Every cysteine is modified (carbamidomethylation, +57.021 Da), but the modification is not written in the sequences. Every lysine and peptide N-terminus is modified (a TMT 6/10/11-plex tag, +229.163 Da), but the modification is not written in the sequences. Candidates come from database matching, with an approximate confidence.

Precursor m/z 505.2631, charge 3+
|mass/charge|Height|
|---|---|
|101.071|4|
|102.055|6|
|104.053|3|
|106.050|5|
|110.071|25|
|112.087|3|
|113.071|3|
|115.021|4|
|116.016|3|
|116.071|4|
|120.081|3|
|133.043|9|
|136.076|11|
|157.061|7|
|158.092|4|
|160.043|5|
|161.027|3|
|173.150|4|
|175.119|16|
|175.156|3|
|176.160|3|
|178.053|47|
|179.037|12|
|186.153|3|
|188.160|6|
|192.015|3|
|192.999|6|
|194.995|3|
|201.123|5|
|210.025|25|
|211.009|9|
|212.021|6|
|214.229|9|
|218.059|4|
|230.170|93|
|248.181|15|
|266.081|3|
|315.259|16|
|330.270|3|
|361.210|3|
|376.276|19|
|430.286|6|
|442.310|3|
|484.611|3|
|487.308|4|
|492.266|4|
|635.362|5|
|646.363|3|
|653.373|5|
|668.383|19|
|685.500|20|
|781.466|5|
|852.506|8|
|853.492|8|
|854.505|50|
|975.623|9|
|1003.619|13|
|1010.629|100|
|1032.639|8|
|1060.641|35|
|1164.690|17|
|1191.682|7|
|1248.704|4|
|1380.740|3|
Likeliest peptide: LSSEKGMGCS (prob. 90%)
Chemical formula: C56[13C]8H110N14[15N]2O21S2
Calculated monoisotopic mass: 1512.7682 Da
Error: -0.5 ppm
Bonds covered: 7 of 9
Species: Homo sapiens
Residues the ladder does not order: L1-S2, S3-E4
Fragment assignments:
cleaved tag 230.170
b6 1060.641
a1 315.259
b5 1003.619
imm C(cam) 133.043
a5 975.623
a6 1032.639
b7 1191.682
imm E 102.055
b2 430.286
y1 106.050
b8 1248.704
y2 266.081
imm M 104.053
b4 646.363

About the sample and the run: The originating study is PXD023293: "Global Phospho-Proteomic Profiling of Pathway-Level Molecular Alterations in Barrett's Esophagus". The sample was taken from Homo sapiens. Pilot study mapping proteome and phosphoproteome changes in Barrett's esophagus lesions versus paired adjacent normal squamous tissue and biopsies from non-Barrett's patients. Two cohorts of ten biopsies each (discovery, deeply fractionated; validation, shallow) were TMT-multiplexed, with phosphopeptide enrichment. Conditions of this sample: material: esophageal biopsy; multiplexed: Barrett's esophagus, paired adjacent normal and non-Barrett's control biopsies. Protease for the digest: trypsin. The instrument was Q Exactive HF-X. Fragment peaks have been charge-reduced to 1+ wherever their charge could be determined.